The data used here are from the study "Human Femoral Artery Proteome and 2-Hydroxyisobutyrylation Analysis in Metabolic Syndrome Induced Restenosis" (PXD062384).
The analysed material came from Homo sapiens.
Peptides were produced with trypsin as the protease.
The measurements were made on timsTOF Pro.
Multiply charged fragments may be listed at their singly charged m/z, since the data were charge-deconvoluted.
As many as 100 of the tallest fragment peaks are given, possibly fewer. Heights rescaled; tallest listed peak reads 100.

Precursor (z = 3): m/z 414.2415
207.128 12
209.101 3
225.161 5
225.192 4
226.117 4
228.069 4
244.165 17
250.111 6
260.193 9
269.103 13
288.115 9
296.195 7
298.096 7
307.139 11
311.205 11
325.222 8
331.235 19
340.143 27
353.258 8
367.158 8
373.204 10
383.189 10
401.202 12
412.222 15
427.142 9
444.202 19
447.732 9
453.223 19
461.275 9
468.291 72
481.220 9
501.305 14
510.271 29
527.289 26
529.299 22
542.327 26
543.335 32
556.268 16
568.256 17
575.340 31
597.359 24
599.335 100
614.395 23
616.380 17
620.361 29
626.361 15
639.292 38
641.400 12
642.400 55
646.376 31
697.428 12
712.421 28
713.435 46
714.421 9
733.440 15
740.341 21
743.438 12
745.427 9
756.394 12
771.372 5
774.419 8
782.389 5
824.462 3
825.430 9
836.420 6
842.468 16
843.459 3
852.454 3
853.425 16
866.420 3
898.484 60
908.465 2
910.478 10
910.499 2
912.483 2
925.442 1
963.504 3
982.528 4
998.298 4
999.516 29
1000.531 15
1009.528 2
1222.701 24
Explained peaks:
ion	m/z
y5	599.335
y4	468.291
y8	898.484
y9	999.516
y6	712.421
internal-MHA	340.143
b5	529.299
y3	331.235
y7-H2O^2	412.222
a5	501.305
internal-ITGE	401.202
b7-NH3	756.394
b8	910.478
y2	260.193
b3-H2O	325.222
b2-NH3	225.161
b9-H2O	963.504
Putative IDs:
#1 KITGEIMHALK, confident
Mods: none
Formula: C55H97N15O15S
Calculated mass: 1239.7009 Da
Precursor mass error: +1.4 ppm
Matched intensity: 33%
Source protein: PDZ and LIM domain protein 7 (PDLIM7, Q9NR12)
Location: 347-357
Measured neutral mass: 1239.703 Da